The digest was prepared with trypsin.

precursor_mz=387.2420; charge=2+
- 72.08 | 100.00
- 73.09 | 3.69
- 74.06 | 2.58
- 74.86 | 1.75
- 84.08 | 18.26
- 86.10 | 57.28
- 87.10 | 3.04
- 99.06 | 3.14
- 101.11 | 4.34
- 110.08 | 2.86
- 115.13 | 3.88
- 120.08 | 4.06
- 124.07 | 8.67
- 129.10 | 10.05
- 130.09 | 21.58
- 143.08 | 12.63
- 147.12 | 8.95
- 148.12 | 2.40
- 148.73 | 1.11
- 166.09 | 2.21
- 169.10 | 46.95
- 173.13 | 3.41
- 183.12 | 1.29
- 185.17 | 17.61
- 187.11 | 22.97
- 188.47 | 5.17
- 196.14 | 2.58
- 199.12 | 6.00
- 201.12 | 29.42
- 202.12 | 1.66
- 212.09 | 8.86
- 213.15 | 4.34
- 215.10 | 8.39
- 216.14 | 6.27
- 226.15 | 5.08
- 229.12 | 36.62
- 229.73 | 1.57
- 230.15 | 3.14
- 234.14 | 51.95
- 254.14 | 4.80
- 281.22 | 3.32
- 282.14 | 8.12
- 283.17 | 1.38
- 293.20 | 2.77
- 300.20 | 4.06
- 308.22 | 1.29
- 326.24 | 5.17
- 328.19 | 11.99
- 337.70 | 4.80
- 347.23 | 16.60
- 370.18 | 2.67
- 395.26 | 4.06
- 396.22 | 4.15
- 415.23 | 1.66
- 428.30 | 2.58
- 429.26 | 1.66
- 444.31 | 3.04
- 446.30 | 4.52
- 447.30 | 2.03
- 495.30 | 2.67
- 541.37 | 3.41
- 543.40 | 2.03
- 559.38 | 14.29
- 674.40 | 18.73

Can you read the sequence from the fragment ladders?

Precursor m/z = 387.2420, charge = 2+, neutral mass = 772.469 Da.

y series from the C-terminal end, starting value H2O + H+ (19.018):
y2 234.14: +215.12 = a mass that would fit K + S
y3 347.23: +113.09 = L/I
y4 446.30: +99.07 = V
y5 559.38: +113.08 = L/I
y6 674.40: +115.02 = D
Whole peptide (MH+) minus the last y ion: 99.08 = V

b fragments, read from the N-terminus, starting with one proton (1.007):
b2 215.10: +214.09 = a mass that would fit D + V
b3 328.19: +113.09 = L/I

These steps get as far as VDLVL<gap 215.12>, leaving the gaps open. L = Leu or Ile.

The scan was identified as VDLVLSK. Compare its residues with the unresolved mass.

215.12: SK, 215.127 by calculation
Peptide mass: 772.469 Da (calculated).

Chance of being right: 0.99
Explained peaks:
imm. V: 72.08
imm. K-17: 84.08
imm. L/I: 86.10
imm. K: 101.11
y1-18: 129.10
y1-17: 130.09
internal LV-28: 185.17
a2: 187.11
internal LS: 201.12
internal LV: 213.15
b2: 215.10
y2-18: 216.14
internal DL: 229.12
y2: 234.14
a3: 300.20
internal LVL: 326.24
b3: 328.19
y6^2+: 337.70
y3: 347.23
y4-18: 428.30
y4-17: 429.26
y4: 446.30
y4 13C: 447.30
y5-18: 541.37
y5: 559.38
y6: 674.40